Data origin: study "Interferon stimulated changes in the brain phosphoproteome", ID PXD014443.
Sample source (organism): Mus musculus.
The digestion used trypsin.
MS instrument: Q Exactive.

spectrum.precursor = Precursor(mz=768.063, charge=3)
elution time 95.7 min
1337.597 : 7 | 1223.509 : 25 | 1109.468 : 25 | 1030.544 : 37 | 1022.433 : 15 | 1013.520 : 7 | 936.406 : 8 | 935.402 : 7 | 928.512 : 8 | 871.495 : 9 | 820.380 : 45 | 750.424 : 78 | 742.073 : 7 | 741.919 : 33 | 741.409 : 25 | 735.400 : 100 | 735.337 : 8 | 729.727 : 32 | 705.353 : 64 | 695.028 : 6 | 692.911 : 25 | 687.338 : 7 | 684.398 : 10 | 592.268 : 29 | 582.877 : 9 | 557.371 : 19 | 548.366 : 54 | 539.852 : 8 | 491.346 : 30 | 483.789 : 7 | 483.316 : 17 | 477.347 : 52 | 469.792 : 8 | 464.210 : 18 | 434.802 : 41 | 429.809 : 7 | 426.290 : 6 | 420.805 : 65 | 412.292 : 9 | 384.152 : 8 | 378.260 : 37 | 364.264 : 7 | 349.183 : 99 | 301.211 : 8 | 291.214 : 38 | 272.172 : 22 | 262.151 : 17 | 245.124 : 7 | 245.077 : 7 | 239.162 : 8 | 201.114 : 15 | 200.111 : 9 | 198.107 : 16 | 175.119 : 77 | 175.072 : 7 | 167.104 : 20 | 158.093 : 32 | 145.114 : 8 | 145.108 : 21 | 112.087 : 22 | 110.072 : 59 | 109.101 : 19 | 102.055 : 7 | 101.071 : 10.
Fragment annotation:
175.119 y1
262.151 y2
349.183 y3
464.210 y4
592.268 y5
705.353 y6
820.380 y7
935.402 y8
1022.433 y9
1109.468 y10
1223.509 y11
301.211 b1
483.789 b5^2
158.093 y1-NH3
245.124 y2-NH3
687.338 y6-H2O
483.316 b3-H3PO4
378.260 b4-H3PO4^2
434.802 b5-H3PO4^2
491.346 b6-H3PO4^2
548.366 b7-H3PO4^2
692.911 b10-H3PO4^2
750.424 b11-H3PO4^2
928.512 b14-H3PO4^2
735.400 precursor-H3PO4^3
175.072 internal SS
101.071 imm. Q
112.087 imm. R-NH3
145.108 whole tag
Rank 1: (+144.10)-RIS(+79.97)K(+144.10)LINSSDDLQDSSR
Certainty: almost certain, 99%
Intensity explained: 60% | Cleavages seen: 13 of 16 | Organism: Mus musculus | Observed mass: 2301.167 Da | Order taken from the database: I2-L5